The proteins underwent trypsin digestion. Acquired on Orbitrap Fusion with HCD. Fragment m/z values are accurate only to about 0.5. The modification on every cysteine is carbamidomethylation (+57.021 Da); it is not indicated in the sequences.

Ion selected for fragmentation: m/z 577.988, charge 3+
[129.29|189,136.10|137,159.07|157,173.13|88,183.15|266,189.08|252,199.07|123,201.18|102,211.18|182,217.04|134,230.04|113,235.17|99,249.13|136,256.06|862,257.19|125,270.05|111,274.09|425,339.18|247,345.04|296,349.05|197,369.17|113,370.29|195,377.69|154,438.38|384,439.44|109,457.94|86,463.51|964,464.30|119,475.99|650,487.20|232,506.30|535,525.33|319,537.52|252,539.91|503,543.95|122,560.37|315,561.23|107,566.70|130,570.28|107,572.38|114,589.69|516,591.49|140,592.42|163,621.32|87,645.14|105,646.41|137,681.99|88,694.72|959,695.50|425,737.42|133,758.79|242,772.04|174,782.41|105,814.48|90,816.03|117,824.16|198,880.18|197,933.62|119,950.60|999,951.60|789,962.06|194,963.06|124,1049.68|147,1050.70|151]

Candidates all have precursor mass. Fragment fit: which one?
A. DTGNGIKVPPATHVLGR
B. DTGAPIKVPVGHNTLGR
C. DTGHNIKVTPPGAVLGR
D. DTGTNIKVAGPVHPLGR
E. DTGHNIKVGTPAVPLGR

Answer B: DTGAPIKVPVGHNTLGR. Looking at matched b and y ions, we get 11 for A, 15 for B, 9 for C, 6 for D and 8 for E.

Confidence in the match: very high
Annotation: y3²⁺ or b4²⁺ 173.13, a2 189.08, b2-H2O 199.07, b2 217.04, b3-H2O 256.06, b3 274.09, b4 or y3 345.04, y7²⁺ 377.69, y13³⁺ or b14³⁺ 463.51, y9²⁺ 475.99, y14³⁺ 487.20, y15³⁺ 506.30, y10²⁺ 525.33, y16³⁺ 539.91, y5 560.37, y5 isotope 561.23, y11²⁺ 589.69, y13²⁺ or b14²⁺ 694.72, y7-NH3 737.42, y15²⁺ 758.79, b8 782.41, y9 950.60, y10 1049.68